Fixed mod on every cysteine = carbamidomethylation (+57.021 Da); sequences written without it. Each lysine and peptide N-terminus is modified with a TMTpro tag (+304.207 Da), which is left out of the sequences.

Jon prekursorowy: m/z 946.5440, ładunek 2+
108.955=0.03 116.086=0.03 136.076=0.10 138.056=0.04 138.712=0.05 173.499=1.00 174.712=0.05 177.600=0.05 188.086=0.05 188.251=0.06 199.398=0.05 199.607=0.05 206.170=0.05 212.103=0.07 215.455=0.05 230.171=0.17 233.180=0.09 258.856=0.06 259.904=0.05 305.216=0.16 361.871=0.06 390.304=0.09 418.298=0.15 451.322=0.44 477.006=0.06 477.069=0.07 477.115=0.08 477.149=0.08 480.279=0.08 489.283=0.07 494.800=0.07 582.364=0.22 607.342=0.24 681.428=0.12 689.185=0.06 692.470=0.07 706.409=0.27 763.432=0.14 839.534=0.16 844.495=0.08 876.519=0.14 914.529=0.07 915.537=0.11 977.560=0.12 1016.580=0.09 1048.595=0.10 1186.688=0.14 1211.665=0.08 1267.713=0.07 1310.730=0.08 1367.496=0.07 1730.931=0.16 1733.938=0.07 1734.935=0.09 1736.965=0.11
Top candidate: GSSAVGLTAYVMK
Conf.: 0.99
Mods: only the fixed ones
Monoisotopic mass: 1891.0734 Da
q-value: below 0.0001
Neutral mass: 1891.073 Da
Stretches of unproven order: G1-A4
Ion assignments:
136.076 immonium Y
305.216 intact tag
451.322 y1
582.364 y2
607.342 b4
681.428 y3
706.409 b5
763.432 b6
844.495 y4
876.519 b7
915.537 y5
977.560 b8
1016.580 y6
1048.595 b9
1186.688 y8
1211.665 b10
1310.730 b11

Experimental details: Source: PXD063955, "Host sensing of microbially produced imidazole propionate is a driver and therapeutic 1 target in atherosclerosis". The sample is from Mus musculus. Digestion: trypsin. Fragmentation by HCD; spectra measured on Orbitrap Fusion.